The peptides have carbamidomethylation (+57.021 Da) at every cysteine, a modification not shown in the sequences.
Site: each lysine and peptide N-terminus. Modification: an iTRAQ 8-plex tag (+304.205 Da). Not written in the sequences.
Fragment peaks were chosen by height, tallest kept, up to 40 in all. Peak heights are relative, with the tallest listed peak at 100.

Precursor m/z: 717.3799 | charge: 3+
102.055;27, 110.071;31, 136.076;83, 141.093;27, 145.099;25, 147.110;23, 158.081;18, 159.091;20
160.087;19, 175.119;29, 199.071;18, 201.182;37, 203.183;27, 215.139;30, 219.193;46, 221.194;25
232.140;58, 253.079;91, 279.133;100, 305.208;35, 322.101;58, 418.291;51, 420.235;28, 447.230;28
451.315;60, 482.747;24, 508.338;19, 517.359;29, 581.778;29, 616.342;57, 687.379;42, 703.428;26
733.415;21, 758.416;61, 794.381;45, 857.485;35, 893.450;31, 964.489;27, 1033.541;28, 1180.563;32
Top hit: DTSEGVASELVAAGLVDGR, confident, 99%
Chemical formula: C83[13C]7H152N25[15N]O34; Precursor mass error: +0.4 ppm; Explained intensity: 31%; Bonds covered: 11 of 18; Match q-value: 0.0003; Protein match: non-specific serine/threonine protein kinase (C7M84_020209, A0A3R7LXP0); Protein positions: 607-625; Neutral mass: 2149.118 Da
Peak assignments: {"102.06": "imm E", "175.12": "y1", "232.14": "y2", "420.24": "b1", "616.34": "y6", "687.38": "y7", "758.42": "y8", "794.38": "b5", "857.49": "y9", "893.45": "b6", "964.49": "b7", "1180.56": "b9"}

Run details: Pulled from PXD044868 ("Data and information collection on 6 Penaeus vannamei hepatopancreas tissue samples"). The biological source of the sample is Penaeus vannamei. Sample details: material: hepatopancreas; treatment: white spot syndrome virus infection; time: 12 h post infection. Protease used: trypsin. These spectra were measured on Q Exactive HF.